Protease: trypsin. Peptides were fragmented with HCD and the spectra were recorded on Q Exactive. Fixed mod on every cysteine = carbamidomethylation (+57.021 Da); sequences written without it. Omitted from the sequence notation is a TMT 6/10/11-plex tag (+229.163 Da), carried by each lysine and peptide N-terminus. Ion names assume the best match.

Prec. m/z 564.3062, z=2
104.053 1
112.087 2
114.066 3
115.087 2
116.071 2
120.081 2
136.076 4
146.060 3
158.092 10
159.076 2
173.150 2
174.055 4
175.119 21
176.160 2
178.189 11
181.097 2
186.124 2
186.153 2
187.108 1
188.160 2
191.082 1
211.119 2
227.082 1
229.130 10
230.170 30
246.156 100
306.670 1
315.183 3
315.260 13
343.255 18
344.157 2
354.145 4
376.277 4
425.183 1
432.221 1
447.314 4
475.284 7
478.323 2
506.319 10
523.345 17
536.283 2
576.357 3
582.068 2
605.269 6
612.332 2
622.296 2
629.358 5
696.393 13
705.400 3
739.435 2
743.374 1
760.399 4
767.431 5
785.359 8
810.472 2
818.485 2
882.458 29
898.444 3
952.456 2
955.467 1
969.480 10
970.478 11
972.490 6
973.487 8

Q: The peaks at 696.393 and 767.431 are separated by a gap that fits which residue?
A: The interval measures 71.038 and matches alanine (A), residue mass 71.037.

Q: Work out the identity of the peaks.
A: 175.119 y(1) +R, 246.156 y(2) +A, 432.221 y(4) +AD, 622.296 y(5) +W[Trp->Kynurenin], 785.359 y(6) +Y, 343.255 b(1) +I, 506.319 b(2) +Y, 696.393 b(3) +W[Trp->Kynurenin], 767.431 b(4) +A, 882.458 b(5) +D, 158.092 y(1)-NH3, 229.130 y(2)-NH3, 344.157 y(3)-NH3, 605.269 y(5)-NH3, 315.260 a(1), 478.323 a(2), 739.435 a(4), 354.145 internal YW[Trp->Kynurenin], 425.183 internal YW[Trp->Kynurenin]A, 112.087 immonium R-NH3, 136.076 immonium Y, 230.170 tag ion

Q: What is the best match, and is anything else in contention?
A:
- IYW[Trp->Kynurenin]ADAR [fairly high]

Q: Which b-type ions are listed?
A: b1, b2, b3, b4 and b5.

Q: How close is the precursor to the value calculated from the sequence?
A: Taking 564.3060 as the calculated m/z, the error equals +0.4 ppm.

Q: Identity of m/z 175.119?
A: The peak at m/z 175.119 is assigned to y(1), which represents the last residue (R), charge 1+.